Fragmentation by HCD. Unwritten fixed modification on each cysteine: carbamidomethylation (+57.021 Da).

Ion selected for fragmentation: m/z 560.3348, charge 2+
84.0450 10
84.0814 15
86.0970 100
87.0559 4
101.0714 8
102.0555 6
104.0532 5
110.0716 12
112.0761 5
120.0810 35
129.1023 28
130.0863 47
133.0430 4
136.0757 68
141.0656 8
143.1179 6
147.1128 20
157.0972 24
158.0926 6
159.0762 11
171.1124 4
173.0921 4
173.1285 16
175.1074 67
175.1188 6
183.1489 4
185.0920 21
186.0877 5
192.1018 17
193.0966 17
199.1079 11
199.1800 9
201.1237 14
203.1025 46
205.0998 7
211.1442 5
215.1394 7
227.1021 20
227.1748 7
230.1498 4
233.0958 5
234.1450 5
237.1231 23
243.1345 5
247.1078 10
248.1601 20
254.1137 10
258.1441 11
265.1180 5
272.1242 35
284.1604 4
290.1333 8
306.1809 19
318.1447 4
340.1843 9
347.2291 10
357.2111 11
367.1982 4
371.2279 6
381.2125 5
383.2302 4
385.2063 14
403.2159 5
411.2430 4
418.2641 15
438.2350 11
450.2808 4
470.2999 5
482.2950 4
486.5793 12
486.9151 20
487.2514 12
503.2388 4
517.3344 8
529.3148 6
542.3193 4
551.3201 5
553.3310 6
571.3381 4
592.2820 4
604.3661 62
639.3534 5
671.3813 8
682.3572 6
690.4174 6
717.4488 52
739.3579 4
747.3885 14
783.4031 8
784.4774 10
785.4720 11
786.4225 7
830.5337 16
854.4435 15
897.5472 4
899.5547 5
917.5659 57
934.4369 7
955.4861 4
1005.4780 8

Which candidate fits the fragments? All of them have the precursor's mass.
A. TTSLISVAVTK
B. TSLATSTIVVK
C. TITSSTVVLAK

TTSLISVAVTK (A).

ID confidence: 0.99
Fragment assignments:
84.0814  imm K-NH3
86.0970  imm L/I
129.1023  y1-H2O
130.0863  y1-NH3
143.1179  int(VA-CO)
147.1128  y1
171.1124  int(VA)
173.1285  int(SL-CO)
175.1074  a2
185.0920  b2-H2O
199.1800  int(LI-CO)
201.1237  int(SL)
203.1025  b2
227.1748  int(LI)
230.1498  y2-H2O
248.1601  y2
258.1441  int(SVA)
272.1242  b3-H2O
290.1333  b3
347.2291  y3
357.2111  int(SVAV)
371.2279  int(ISVA)
385.2063  b4-H2O
403.2159  b4
418.2641  y4
450.2808  y9-H2O++
517.3344  y5
604.3661  y6
717.4488  y7
830.5337  y8
899.5547  y9-H2O
917.5659  y9